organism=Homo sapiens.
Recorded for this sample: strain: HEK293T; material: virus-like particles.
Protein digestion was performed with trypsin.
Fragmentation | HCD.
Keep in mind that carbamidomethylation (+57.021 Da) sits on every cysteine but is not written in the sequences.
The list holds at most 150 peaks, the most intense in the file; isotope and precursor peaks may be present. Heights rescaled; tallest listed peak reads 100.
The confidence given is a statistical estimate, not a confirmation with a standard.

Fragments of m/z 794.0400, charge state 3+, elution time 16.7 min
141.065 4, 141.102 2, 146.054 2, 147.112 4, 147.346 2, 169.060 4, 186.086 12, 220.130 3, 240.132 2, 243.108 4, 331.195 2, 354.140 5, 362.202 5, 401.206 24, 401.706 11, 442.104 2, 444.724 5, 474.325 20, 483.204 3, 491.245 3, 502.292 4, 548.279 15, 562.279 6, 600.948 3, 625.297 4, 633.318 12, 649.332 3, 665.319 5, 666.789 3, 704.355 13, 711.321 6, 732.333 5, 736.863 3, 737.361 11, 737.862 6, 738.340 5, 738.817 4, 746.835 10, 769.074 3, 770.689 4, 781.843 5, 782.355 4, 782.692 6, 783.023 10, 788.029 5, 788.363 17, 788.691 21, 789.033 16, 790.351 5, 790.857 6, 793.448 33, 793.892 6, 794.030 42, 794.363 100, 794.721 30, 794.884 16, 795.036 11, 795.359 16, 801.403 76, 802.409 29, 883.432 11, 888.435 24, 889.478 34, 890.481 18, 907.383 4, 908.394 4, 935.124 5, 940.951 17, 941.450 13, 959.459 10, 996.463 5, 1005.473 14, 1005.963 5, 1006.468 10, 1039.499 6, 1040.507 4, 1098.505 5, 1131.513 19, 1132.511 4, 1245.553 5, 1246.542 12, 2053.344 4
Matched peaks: 147.11 y1; 169.06 b2-NH3; 186.09 b2; 240.13 int PAA; 243.11 b3; 354.14 b4-NH3; 362.20 y4; 401.21 y9 2+; 401.71 y9 2+ iso1; 444.72 y10 2+; 491.25 y5; 562.28 y6; 625.30 b12 2+; 633.32 y7; 704.36 y8; 711.32 b14 2+; 736.86 y16 2+; 746.84 b15 2+; 781.84 b16-NH3 2+; 788.03 parent-H2O 3+; 788.36 parent-NH3 3+; 788.69 parent-NH3 3+ iso1; 789.03 parent-NH3 3+ iso2; 790.35 b16 2+; 790.86 b16 2+ iso1; 801.40 y9; 802.41 y9 iso1; 883.43 y19 2+; 888.44 y10; 940.95 y20 2+; 941.45 y20 2+ iso1; 959.46 y11; 996.46 y21-H2O 2+; 1005.47 y21 2+; 1131.51 y13; 1132.51 y13 iso1; 1245.55 y14
Proposed sequence: ANGQEN(deam)GHVKVNGDASPAAAESGAK - tentative, 55%; or ANGQENGHVKVN(deam)GDASPAAAESGAK - tentative, 45%
The site of the modification is ambiguous.
Protein match: Myristoylated alanine-rich C-kinase substrate (MARCKS, P29966)
Position in protein: 31-55
Species: Homo sapiens
Observed mass: 2379.098 Da